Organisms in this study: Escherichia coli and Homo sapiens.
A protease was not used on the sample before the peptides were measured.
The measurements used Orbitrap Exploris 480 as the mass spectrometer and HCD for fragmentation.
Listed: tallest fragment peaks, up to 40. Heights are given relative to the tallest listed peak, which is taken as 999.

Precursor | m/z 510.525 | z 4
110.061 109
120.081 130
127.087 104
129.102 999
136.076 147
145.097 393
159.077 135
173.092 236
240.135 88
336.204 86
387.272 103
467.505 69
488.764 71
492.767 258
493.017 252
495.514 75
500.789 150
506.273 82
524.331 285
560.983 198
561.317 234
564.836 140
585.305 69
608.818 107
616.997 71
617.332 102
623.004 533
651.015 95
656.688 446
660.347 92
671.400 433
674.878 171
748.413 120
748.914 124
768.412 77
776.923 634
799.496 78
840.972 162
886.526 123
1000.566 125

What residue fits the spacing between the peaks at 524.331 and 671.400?
Spacing 147.069 -> phenylalanine (F), residue mass 147.068.

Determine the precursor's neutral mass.
Take the m/z, subtract 1.00728, multiply what remains by 4, and you get 2038.071 Da.

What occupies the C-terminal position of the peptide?
L/I, that is, leucine or isoleucine.

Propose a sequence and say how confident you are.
{"ATGEKGFGYKNSKFHRVI": 0.99}

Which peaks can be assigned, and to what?
120.081 -> imm F, 136.076 -> imm Y, 145.097 -> a(2), 159.077 -> internal TG, 173.092 -> b(2), 336.204 -> y(5)²⁺, 387.272 -> y(3), 467.505 -> y(16)⁴⁺, 492.767 -> y(17)⁴⁺, 493.017 -> y(17)⁴⁺ isotope, 500.789 -> y(8)²⁺, 506.273 -> prec-NH3⁴⁺, 524.331 -> y(4), 560.983 -> y(14)³⁺, 561.317 -> y(14)³⁺ isotope, 564.836 -> y(9)²⁺, 623.004 -> y(16)³⁺, 656.688 -> y(17)³⁺, 671.400 -> y(5), 674.878 -> y(11)²⁺, 748.413 -> y(12)²⁺, 748.914 -> y(12)²⁺ isotope, 768.412 -> y(13)-NH3²⁺, 776.923 -> y(13)²⁺, 799.496 -> y(6), 840.972 -> y(14)²⁺, 886.526 -> y(7), 1000.566 -> y(8)